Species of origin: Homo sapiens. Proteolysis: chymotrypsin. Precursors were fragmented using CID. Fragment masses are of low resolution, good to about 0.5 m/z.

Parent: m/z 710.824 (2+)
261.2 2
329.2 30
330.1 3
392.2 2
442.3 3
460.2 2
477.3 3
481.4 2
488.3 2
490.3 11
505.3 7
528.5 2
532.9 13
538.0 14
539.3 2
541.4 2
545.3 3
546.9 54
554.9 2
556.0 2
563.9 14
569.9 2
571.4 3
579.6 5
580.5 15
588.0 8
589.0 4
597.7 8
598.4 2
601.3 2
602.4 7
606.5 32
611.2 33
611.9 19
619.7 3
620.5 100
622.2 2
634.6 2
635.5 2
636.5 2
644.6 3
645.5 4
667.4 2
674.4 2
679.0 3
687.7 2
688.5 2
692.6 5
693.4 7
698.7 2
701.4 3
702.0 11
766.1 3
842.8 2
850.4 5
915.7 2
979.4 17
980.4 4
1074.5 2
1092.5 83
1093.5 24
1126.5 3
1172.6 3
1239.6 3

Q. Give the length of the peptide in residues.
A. It has 11 residues.

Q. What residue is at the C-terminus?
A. Tyrosine, Y.

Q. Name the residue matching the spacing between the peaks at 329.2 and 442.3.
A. The two peaks differ by 113.1; this matches leucine or isoleucine (L/I), residue mass 113.1.

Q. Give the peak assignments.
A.
mz,ion
329.2,y2
442.3,y3
490.3,b8(2+)
538.0,b9-H2O(2+)
546.9,b9(2+)
571.4,y4
602.4,b5-H2O
620.5,b5 or b10(2+)
693.4,a6
702.0,precursor-H2O(2+)
850.4,b7
979.4,b8
980.4,b8 M+1
1074.5,b9-H2O
1092.5,b9
1093.5,b9 M+1
1172.6,y9
1239.6,b10

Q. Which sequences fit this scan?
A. TM(+15.99)NTRTEEIFY
Confidence: almost certain

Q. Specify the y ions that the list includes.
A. y2, y3, y4 and y9.

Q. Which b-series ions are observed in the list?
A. b7, b8, b9 and b10.

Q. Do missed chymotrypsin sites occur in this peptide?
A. The number of missed sites is 1: after F10.